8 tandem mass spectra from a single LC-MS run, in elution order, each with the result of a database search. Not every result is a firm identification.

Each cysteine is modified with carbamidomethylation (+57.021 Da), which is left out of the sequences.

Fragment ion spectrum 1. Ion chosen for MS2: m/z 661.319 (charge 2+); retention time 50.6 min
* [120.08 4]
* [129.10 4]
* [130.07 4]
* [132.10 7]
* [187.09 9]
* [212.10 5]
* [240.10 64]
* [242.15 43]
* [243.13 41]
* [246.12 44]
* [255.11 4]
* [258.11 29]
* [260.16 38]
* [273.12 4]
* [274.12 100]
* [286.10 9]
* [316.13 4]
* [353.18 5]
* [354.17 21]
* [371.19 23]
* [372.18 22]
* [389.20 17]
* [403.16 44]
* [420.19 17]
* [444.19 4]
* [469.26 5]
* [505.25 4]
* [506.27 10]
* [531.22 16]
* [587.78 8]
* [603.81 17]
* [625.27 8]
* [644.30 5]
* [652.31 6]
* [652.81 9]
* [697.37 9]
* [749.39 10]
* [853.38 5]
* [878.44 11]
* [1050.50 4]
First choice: DRHTDLDRFF [fairly high, 90%]
Share of listed intensity explained: 11% | Cleavages seen: 5 of 9 | From protein: Cadherin-11 (CDH11, P55287) | Organism: Homo sapiens | Precursor neutral mass: 1320.623 Da | Peptide ends: one end was not made by the enzyme
Fragment assignments:
* [120.08 4] (imm(F))
* [129.10 4] (none)
* [130.07 4] (none)
* [132.10 7] (none)
* [187.09 9] (none)
* [212.10 5] (none)
* [240.10 64] (none)
* [242.15 43] (none)
* [243.13 41] (none)
* [246.12 44] (none)
* [255.11 4] (b2-NH3)
* [258.11 29] (none)
* [260.16 38] (none)
* [273.12 4] (none)
* [274.12 100] (none)
* [286.10 9] (none)
* [316.13 4] (none)
* [353.18 5] (none)
* [354.17 21] (none)
* [371.19 23] (none)
* [372.18 22] (none)
* [389.20 17] (none)
* [403.16 44] (none)
* [420.19 17] (none)
* [444.19 4] (none)
* [469.26 5] (y3)
* [505.25 4] (b8++)
* [506.27 10] (none)
* [531.22 16] (none)
* [587.78 8] (none)
* [603.81 17] (y9++)
* [625.27 8] (b5)
* [644.30 5] (none)
* [652.31 6] (parent-H2O++)
* [652.81 9] (parent-NH3++)
* [697.37 9] (y5)
* [749.39 10] (none)
* [853.38 5] (b7)
* [878.44 11] (none)
* [1050.50 4] (y8)

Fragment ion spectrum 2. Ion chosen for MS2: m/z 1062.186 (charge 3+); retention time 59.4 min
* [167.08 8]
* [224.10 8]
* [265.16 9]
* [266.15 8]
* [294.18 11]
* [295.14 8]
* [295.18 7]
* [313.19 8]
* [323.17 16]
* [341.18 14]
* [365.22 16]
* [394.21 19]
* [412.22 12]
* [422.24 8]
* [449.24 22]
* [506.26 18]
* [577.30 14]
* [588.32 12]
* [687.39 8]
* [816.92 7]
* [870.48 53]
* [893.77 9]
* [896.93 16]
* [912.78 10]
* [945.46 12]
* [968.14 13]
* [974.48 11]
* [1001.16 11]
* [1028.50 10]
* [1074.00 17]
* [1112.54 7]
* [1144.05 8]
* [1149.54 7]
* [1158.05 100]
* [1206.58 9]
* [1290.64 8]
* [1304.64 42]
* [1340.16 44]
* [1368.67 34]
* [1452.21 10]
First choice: KVDKTVERKCCVECPPCPAPPVAGPSVF [fairly high, 90%]
Share of listed intensity explained: 71% | Cleavages seen: 10 of 27 | From protein: Immunoglobulin heavy constant gamma 2 (IGHG2, P01859) | Organism: Homo sapiens | Precursor neutral mass: 3183.536 Da | Peptide ends: one end was not made by the enzyme
Fragment assignments:
* [167.08 8] (none)
* [224.10 8] (none)
* [265.16 9] (y2)
* [266.15 8] (int. PAP)
* [294.18 11] (int. PPV)
* [295.14 8] (none)
* [295.18 7] (none)
* [313.19 8] (none)
* [323.17 16] (none)
* [341.18 14] (int. GPSV)
* [365.22 16] (int. APPV)
* [394.21 19] (none)
* [412.22 12] (none)
* [422.24 8] (int. PPVAG)
* [449.24 22] (y4)
* [506.26 18] (y5)
* [577.30 14] (y6)
* [588.32 12] (none)
* [687.39 8] (none)
* [816.92 7] (b13++)
* [870.48 53] (y9)
* [893.77 9] (none)
* [896.93 16] (b14++)
* [912.78 10] (none)
* [945.46 12] (b15++)
* [968.14 13] (none)
* [974.48 11] (none)
* [1001.16 11] (none)
* [1028.50 10] (none)
* [1074.00 17] (b17++)
* [1112.54 7] (none)
* [1144.05 8] (none)
* [1149.54 7] (b19-NH3++)
* [1158.05 100] (b19++)
* [1206.58 9] (b20++)
* [1290.64 8] (none)
* [1304.64 42] (b22++)
* [1340.16 44] (b23++)
* [1368.67 34] (b24++)
* [1452.21 10] (b26-NH3++)

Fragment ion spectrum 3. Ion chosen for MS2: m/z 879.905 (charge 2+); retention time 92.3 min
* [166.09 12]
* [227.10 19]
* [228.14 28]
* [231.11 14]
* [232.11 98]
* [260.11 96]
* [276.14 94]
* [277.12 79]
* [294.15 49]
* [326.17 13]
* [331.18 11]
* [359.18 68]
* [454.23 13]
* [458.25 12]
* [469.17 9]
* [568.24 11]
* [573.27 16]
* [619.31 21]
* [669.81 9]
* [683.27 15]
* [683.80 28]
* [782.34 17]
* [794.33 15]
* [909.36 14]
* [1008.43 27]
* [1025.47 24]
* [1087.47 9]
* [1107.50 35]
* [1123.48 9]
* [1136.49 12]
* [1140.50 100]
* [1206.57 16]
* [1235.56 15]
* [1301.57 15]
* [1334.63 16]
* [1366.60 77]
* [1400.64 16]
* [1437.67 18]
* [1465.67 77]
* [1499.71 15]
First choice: CVVVDVSHEDPEVQF [high, 99%]
Share of listed intensity explained: 82% | Cleavages seen: 10 of 14 | Precursor neutral mass: 1757.795 Da | Peptide ends: one end was not made by the enzyme
Fragment assignments:
* [166.09 12] (y1)
* [227.10 19] (int. PE)
* [228.14 28] (int. VQ)
* [231.11 14] (none)
* [232.11 98] (a2)
* [260.11 96] (b2)
* [276.14 94] (y2-H2O)
* [277.12 79] (y2-NH3)
* [294.15 49] (y2)
* [326.17 13] (int. PEV)
* [331.18 11] (a3)
* [359.18 68] (b3)
* [454.23 13] (int. PEVQ)
* [458.25 12] (b4)
* [469.17 9] (int. SHED)
* [568.24 11] (none)
* [573.27 16] (b5)
* [619.31 21] (y5)
* [669.81 9] (none)
* [683.27 15] (none)
* [683.80 28] (b12++)
* [782.34 17] (none)
* [794.33 15] (none)
* [909.36 14] (none)
* [1008.43 27] (none)
* [1025.47 24] (b9)
* [1087.47 9] (y9)
* [1107.50 35] (none)
* [1123.48 9] (none)
* [1136.49 12] (none)
* [1140.50 100] (b10)
* [1206.57 16] (none)
* [1235.56 15] (none)
* [1301.57 15] (y11)
* [1334.63 16] (none)
* [1366.60 77] (b12)
* [1400.64 16] (y12)
* [1437.67 18] (a13)
* [1465.67 77] (b13)
* [1499.71 15] (y13)

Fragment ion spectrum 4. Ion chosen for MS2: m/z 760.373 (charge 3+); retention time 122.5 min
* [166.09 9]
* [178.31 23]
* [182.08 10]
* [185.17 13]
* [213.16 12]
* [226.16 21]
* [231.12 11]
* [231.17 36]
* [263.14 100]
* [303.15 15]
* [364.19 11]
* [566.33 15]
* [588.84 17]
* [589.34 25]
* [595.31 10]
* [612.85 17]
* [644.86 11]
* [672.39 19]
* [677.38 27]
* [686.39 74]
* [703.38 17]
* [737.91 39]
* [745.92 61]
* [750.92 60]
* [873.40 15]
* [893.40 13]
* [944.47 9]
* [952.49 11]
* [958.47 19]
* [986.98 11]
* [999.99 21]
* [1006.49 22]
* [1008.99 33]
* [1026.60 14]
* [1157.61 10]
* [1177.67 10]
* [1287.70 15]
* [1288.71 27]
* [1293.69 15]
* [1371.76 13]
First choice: N[+0.9840]KDTGELNVTSILDREETPF [low, 45%] / NKDTGELN[+0.9840]VTSILDREETPF [low, 45%]
Positional isomers that this scan does not fully resolve.
From protein: Desmoglein-2 (DSG2, Q14126) | Organism: Homo sapiens | Precursor neutral mass: 2278.097 Da
Fragment assignments for the leading candidate:
* [166.09 9] (y1)
* [178.31 23] (none)
* [182.08 10] (none)
* [185.17 13] (none)
* [213.16 12] (none)
* [226.16 21] (none)
* [231.12 11] (none)
* [231.17 36] (none)
* [263.14 100] (y2)
* [303.15 15] (none)
* [364.19 11] (y3)
* [566.33 15] (none)
* [588.84 17] (none)
* [589.34 25] (none)
* [595.31 10] (none)
* [612.85 17] (none)
* [644.86 11] (none)
* [672.39 19] (none)
* [677.38 27] (none)
* [686.39 74] (none)
* [703.38 17] (none)
* [737.91 39] (none)
* [745.92 61] (none)
* [750.92 60] (none)
* [873.40 15] (b8)
* [893.40 13] (y7)
* [944.47 9] (none)
* [952.49 11] (none)
* [958.47 19] (b17++)
* [986.98 11] (none)
* [999.99 21] (b18-H2O++)
* [1006.49 22] (y8)
* [1008.99 33] (b18++)
* [1026.60 14] (none)
* [1157.61 10] (none)
* [1177.67 10] (none)
* [1287.70 15] (none)
* [1288.71 27] (none)
* [1293.69 15] (none)
* [1371.76 13] (none)

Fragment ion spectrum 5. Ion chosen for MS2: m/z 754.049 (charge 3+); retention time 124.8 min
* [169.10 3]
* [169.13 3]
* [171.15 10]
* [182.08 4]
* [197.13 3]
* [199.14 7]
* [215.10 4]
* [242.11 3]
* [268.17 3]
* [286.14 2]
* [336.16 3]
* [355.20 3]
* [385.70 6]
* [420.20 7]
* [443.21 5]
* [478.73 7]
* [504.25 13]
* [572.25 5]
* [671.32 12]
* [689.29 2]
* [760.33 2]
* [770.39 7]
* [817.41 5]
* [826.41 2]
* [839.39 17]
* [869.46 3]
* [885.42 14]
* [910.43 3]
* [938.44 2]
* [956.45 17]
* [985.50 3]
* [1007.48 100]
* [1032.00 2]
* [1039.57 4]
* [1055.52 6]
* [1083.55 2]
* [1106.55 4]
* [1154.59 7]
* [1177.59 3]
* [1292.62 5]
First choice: unknown
Precursor neutral mass: 2259.125 Da

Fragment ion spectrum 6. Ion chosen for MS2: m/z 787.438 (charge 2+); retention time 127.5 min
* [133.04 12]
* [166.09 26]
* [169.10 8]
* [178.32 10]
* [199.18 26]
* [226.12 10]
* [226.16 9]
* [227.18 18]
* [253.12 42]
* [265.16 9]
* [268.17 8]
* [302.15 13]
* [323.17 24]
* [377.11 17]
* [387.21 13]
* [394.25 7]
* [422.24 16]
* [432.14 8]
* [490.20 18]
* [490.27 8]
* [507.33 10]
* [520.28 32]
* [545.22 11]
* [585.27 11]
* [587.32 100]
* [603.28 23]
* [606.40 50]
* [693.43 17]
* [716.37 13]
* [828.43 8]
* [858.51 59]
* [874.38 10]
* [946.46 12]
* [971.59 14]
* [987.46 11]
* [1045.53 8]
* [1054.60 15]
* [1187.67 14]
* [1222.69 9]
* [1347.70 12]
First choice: ILCSEIPKLPAVSF [high, 99%]
Share of listed intensity explained: 62% | Cleavages seen: 8 of 13 | From protein: Napsin-A (NAPSA, O96009) | Organism: Homo sapiens | Precursor neutral mass: 1572.861 Da | Peptide ends: one end was not made by the enzyme
Fragment assignments:
* [133.04 12] (imm(C(cam)))
* [166.09 26] (y1)
* [169.10 8] (int. PA)
* [178.32 10] (none)
* [199.18 26] (a2)
* [226.12 10] (none)
* [226.16 9] (int. PK)
* [227.18 18] (b2)
* [253.12 42] (y2)
* [265.16 9] (none)
* [268.17 8] (int. PAV)
* [302.15 13] (none)
* [323.17 24] (none)
* [377.11 17] (int. CSE)
* [387.21 13] (b3)
* [394.25 7] (none)
* [422.24 16] (none)
* [432.14 8] (none)
* [490.20 18] (int. LCSE)
* [490.27 8] (none)
* [507.33 10] (int. PKLPA)
* [520.28 32] (y5)
* [545.22 11] (none)
* [585.27 11] (b5-H2O)
* [587.32 100] (none)
* [603.28 23] (b5)
* [606.40 50] (int. PKLPAV)
* [693.43 17] (none)
* [716.37 13] (b6)
* [828.43 8] (none)
* [858.51 59] (y8)
* [874.38 10] (none)
* [946.46 12] (none)
* [971.59 14] (y9)
* [987.46 11] (none)
* [1045.53 8] (none)
* [1054.60 15] (b9)
* [1187.67 14] (y11)
* [1222.69 9] (b11)
* [1347.70 12] (y12)

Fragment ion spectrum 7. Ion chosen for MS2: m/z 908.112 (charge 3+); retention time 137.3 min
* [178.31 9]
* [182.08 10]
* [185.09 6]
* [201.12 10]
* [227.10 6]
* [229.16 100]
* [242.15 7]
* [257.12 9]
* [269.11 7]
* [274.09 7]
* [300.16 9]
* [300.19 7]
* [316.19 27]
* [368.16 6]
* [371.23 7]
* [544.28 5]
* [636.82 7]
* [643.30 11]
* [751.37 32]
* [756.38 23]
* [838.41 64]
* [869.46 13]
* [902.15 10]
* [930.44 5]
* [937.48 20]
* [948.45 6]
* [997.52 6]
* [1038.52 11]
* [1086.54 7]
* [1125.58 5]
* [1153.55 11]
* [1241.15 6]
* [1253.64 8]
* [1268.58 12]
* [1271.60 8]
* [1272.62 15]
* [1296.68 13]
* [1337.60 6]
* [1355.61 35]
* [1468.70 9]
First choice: LADVEDLIQQQISN[+0.9840]DTVSPRASASY selected as M+1 [fairly high, 90%]
Share of listed intensity explained: 56% | Cleavages seen: 16 of 24 | From protein: Carboxypeptidase B2 (CPB2, Q96IY4) | Organism: Homo sapiens | Precursor neutral mass: 2721.314 Da (M+1 peak)
Fragment assignments:
* [178.31 9] (none)
* [182.08 10] (y1)
* [185.09 6] (int. SP)
* [201.12 10] (int. IS)
* [227.10 6] (none)
* [229.16 100] (none)
* [242.15 7] (int. IQ)
* [257.12 9] (int. QQ)
* [269.11 7] (y2)
* [274.09 7] (none)
* [300.16 9] (b3)
* [300.19 7] (none)
* [316.19 27] (none)
* [368.16 6] (none)
* [371.23 7] (none)
* [544.28 5] (none)
* [636.82 7] (none)
* [643.30 11] (b6)
* [751.37 32] (y7)
* [756.38 23] (b7)
* [838.41 64] (y8)
* [869.46 13] (b8)
* [902.15 10] (none)
* [930.44 5] (none)
* [937.48 20] (y9)
* [948.45 6] (none)
* [997.52 6] (b9)
* [1038.52 11] (y10)
* [1086.54 7] (none)
* [1125.58 5] (b10)
* [1153.55 11] (y11)
* [1241.15 6] (none)
* [1253.64 8] (b11)
* [1268.58 12] (y12)
* [1271.60 8] (none)
* [1272.62 15] (none)
* [1296.68 13] (none)
* [1337.60 6] (y13-H2O)
* [1355.61 35] (y13)
* [1468.70 9] (y14)

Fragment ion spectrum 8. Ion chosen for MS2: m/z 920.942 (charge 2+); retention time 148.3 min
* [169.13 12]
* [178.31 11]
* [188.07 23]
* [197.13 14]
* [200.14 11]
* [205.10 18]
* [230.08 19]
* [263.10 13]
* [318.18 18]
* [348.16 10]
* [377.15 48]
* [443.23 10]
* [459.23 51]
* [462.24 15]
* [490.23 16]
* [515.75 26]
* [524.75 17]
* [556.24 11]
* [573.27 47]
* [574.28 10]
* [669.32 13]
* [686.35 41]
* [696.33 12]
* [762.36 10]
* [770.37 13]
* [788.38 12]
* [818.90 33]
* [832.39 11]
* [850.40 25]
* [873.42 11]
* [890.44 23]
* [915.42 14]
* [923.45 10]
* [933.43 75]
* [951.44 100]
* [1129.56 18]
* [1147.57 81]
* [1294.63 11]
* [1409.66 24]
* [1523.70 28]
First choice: YPSISSSGATPVFDNIW [fairly high, 85%] / PYSISSSGATPVFDNIW [very low, 10%]
The order of two neighbouring residues is in doubt.
Share of listed intensity explained: 76% | Cleavages seen: 8 of 16 | Precursor neutral mass: 1839.869 Da | Peptide ends: one end was not made by the enzyme
Fragment assignments for the leading candidate:
* [169.13 12] (int. PV-CO)
* [178.31 11] (none)
* [188.07 23] (none)
* [197.13 14] (int. PV)
* [200.14 11] (none)
* [205.10 18] (y1)
* [230.08 19] (int. DN)
* [263.10 13] (int. FD)
* [318.18 18] (y2)
* [348.16 10] (b3)
* [377.15 48] (int. FDN)
* [443.23 10] (b4-H2O)
* [459.23 51] (int. PVFD)
* [462.24 15] (none)
* [490.23 16] (int. FDNI)
* [515.75 26] (none)
* [524.75 17] (none)
* [556.24 11] (none)
* [573.27 47] (int. PVFDN)
* [574.28 10] (none)
* [669.32 13] (none)
* [686.35 41] (int. PVFDNI)
* [696.33 12] (none)
* [762.36 10] (none)
* [770.37 13] (none)
* [788.38 12] (none)
* [818.90 33] (none)
* [832.39 11] (b9-H2O)
* [850.40 25] (b9)
* [873.42 11] (y7-NH3)
* [890.44 23] (y7)
* [915.42 14] (none)
* [923.45 10] (a10)
* [933.43 75] (b10-H2O)
* [951.44 100] (b10)
* [1129.56 18] (b12-H2O)
* [1147.57 81] (b12)
* [1294.63 11] (b13)
* [1409.66 24] (b14)
* [1523.70 28] (b15)

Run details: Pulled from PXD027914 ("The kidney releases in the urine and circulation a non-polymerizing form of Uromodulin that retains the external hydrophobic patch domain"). The sample comes from Homo sapiens. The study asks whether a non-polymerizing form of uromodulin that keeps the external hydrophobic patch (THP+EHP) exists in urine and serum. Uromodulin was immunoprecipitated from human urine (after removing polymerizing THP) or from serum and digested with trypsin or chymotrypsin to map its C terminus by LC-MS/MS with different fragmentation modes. Experimental condition: method: Orbitrap Fusion Lumos, chymotrypsin digest, EThcD. For digestion, chymotrypsin was used. Fragmentation: HCD.